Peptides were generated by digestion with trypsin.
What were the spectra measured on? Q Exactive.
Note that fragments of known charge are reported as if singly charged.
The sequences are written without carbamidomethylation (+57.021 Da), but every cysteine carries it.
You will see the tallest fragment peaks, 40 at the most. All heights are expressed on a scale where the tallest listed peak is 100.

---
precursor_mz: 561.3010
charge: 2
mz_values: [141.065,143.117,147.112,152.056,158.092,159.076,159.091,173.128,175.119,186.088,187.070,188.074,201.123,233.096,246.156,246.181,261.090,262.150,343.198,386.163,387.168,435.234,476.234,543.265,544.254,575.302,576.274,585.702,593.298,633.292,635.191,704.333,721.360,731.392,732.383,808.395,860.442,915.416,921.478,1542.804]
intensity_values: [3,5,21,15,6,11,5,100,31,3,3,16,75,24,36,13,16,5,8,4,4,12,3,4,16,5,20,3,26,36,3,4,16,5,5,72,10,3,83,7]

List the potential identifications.
1) TVLSQGTPYR	confident

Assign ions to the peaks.
internal GT-H2O	141.065
y1-NH3	158.092
internal GT	159.076
a2	173.128
y1	175.119
internal QG	186.088
b2	201.123
y3	435.234
y5-NH3	576.274
y5	593.298
y6-NH3	704.333
y6	721.360
y7	808.395
y8	921.478

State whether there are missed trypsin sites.
No, none.

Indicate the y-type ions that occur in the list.
y1, y3, y5, y6, y7 and y8.

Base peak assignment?
m/z: 173.128 | Ion: a2 | Description: the first 2 residues (TV), charge 1+, minus CO

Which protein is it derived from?
E3 ubiquitin-protein ligase hecd-1 (hecd-1, V6CLA2), residues 749 to 758.